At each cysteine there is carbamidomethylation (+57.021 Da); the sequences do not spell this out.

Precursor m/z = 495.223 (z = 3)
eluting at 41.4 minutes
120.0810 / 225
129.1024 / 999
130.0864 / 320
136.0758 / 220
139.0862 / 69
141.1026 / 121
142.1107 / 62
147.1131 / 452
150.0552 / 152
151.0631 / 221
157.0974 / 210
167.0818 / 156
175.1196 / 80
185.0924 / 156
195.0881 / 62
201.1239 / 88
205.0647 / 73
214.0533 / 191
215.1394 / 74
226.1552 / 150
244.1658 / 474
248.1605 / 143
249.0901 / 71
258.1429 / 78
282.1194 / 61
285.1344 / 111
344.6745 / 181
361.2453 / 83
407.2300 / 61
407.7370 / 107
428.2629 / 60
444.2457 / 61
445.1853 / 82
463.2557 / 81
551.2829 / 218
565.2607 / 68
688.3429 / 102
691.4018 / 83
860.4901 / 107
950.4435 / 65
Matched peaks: 120.0810 = F immonium | 129.1024 = y1-H2O | 130.0864 = y1-NH3 | 136.0758 = Y immonium | 147.1131 = y1 | 185.0924 = b2-CH4SO | 226.1552 = y2-H2O | 244.1658 = y2 | 249.0901 = b2 | 282.1194 = internal HGS | 344.6745 = y6 2+ | 407.2300 = y3 | 445.1853 = internal HGSY | 551.2829 = y5 | 688.3429 = y6 | 950.4435 = y8
Top hit: TM(+15.99)GDIDFHGSYPK
ID confidence: confident, 99%
Mods: oxidation on M2; Calculated monoisotopic mass: 1482.6449 Da; Share of listed intensity explained: 60%; Bonds covered: 7 of 12; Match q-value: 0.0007; Observed mass: 1482.647 Da; Order taken from the database: T1-M2, G3-I5, D6-F7, G9-S10

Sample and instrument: Digestion of the proteins employed trypsin. Fragmentation: HCD; instrument: Q Exactive.